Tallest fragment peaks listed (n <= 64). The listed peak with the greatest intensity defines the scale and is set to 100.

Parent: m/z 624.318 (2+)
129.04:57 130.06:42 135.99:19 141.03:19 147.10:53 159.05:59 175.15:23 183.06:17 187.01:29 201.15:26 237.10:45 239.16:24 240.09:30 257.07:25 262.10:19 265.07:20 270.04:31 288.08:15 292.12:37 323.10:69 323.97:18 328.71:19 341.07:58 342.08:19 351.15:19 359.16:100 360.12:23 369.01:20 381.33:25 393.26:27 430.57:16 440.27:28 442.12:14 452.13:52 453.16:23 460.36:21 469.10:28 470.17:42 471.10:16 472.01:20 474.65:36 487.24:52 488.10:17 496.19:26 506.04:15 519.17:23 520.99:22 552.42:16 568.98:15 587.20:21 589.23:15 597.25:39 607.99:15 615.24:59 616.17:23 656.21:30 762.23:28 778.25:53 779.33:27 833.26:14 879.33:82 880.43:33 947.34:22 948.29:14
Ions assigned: 147.10 y1 | 262.10 y2 | 359.16 y3 | 487.24 y4 | 778.25 y6 | 879.33 y7 | 440.27 y7++ | 568.98 y10++ | 183.06 b2 | 270.04 b3 | 369.01 b4 | 470.17 b5 | 129.04 y1-H2O | 351.15 b4-H2O | 452.13 b5-H2O | 135.99 immonium Y | 360.12 y3 isotope | 471.10 b5 isotope | 488.10 y4 isotope | 779.33 y6 isotope | 880.43 y7 isotope
Ranking:
1. (-17.03)-QASVTYQKPDK (prob. 99%)
Modified residues: ammonia loss on the N-terminus
Monoisotopic mass: 1246.6194 Da
Explained intensity: 40%
Protein's organism: Rattus norvegicus
Measured neutral mass: 1246.621 Da

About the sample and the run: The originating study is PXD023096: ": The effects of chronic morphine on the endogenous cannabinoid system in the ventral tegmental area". Source species: Rattus norvegicus. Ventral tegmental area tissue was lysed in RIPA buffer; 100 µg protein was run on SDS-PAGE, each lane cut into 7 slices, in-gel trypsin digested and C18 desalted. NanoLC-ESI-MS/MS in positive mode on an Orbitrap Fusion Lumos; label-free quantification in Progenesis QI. The sample: strain: Sprague Dawley; material: ventral tegmental area tissue; extract: RIPA lysate, SDS-PAGE in-gel trypsin digest. Mass spectrometer used: Orbitrap Fusion Lumos. Fragments were measured at unit resolution, so match them within 0.5 m/z.